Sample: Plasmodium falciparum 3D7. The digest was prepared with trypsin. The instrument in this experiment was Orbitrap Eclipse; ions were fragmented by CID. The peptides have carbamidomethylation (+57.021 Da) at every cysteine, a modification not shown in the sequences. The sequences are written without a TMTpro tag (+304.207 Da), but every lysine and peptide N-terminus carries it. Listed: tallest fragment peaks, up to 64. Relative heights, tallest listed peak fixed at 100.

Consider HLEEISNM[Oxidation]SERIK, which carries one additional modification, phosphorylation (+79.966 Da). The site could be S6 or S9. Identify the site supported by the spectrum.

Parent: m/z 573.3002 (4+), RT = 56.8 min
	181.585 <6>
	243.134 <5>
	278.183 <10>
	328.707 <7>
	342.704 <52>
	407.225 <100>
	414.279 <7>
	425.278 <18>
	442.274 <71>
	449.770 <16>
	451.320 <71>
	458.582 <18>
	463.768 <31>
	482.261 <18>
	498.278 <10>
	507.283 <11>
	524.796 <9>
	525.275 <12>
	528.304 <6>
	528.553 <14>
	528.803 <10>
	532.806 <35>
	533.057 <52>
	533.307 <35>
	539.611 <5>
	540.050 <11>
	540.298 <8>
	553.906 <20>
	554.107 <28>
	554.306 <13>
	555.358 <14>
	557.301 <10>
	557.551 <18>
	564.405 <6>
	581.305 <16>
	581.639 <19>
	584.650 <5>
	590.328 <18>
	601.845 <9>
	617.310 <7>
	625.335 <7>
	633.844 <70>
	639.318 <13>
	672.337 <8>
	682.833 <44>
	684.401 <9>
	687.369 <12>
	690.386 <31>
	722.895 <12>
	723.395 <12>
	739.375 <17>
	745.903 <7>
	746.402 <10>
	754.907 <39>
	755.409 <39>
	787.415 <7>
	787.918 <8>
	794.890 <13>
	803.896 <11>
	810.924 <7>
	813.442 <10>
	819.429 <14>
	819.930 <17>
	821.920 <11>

Result: site S9, HLEEISNM[Oxidation]S[Phospho]ERIK. b6 2+ at 507.283 and y7 2+ at 639.318: consistent with S9, not with S6.

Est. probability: 0.99
Assignments: y1 at 451.320 | y2 at 564.405 | y4 2+ at 425.278 | y7 2+ at 639.318 | y8 2+ at 682.833 | y9 2+ at 739.375 | y10 2+ at 803.896 | b1 at 442.274 | b2 at 555.358 | b2 2+ at 278.183 | b3 at 684.401 | b3 2+ at 342.704 | b4 at 813.442 | b4 2+ at 407.225 | b5 2+ at 463.768 | b6 2+ at 507.283 | y6-H3PO4 2+ at 533.307 | y7-H3PO4 2+ at 590.328 | y8-H3PO4 2+ at 633.844 | y9-H3PO4 2+ at 690.386 | y10-H3PO4 2+ at 754.907 | y10-H2O 2+ at 794.890 | y11-H3PO4 2+ at 819.429 | b6-H2O 2+ at 498.278 | b9-H3PO4 2+ at 672.337 | a1 at 414.279 | precursor-CH4SO 4+ at 557.301 | internal-LE at 243.134 | precursor-CH4SO 4+ M+1 at 557.551 | y10-H3PO4 2+ M+1 at 755.409 | y11-H3PO4 2+ M+1 at 819.930